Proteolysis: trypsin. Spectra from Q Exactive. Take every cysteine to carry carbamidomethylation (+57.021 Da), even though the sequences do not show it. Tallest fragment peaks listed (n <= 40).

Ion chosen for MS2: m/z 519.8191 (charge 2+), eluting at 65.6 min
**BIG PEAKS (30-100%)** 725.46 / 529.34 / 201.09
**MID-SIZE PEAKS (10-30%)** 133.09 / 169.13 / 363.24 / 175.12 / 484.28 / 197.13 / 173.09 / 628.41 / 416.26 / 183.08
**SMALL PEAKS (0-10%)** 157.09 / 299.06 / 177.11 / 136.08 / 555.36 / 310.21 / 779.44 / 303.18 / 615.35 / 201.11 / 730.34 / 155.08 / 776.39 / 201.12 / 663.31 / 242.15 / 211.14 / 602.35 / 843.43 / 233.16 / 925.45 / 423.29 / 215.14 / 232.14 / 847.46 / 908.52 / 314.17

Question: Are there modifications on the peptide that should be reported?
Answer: No modifications to list.

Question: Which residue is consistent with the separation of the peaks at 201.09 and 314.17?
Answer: Taking the difference yields 113.08, in agreement with leucine or isoleucine (L/I), residue mass 113.08.

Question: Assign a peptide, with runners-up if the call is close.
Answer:
- EAIPVLLAGR	99%

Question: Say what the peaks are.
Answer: 175.12 y1; 232.14 y2; 303.18 y3; 416.26 y4; 529.34 y5; 628.41 y6; 725.46 y7; 363.24 y7^2+; 201.09 b2; 314.17 b3; 183.08 b2-18; 173.09 a2; 169.13 internal PV-28; 197.13 internal PV; 211.14 internal IP; 242.15 internal LAG; 310.21 internal IPV; 423.29 internal IPVL

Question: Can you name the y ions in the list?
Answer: y1, y2, y3, y4, y5, y6 and y7.

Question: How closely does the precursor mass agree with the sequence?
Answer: Calculation gives m/z 519.8189, hence an error of +0.3 ppm.